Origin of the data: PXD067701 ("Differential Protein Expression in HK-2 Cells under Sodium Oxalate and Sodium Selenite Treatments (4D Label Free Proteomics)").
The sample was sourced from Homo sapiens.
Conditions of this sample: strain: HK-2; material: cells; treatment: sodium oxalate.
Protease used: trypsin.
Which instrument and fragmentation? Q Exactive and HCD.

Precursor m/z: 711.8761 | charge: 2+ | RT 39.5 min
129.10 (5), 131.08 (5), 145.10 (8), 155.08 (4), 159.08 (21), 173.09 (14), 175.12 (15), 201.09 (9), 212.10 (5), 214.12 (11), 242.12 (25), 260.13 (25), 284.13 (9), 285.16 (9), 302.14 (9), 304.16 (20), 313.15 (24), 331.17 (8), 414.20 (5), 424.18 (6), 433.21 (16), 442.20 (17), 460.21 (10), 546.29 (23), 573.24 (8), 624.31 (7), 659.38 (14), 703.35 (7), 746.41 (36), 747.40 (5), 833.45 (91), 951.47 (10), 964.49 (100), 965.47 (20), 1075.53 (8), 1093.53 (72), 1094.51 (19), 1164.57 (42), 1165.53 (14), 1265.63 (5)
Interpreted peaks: -
Match: unknown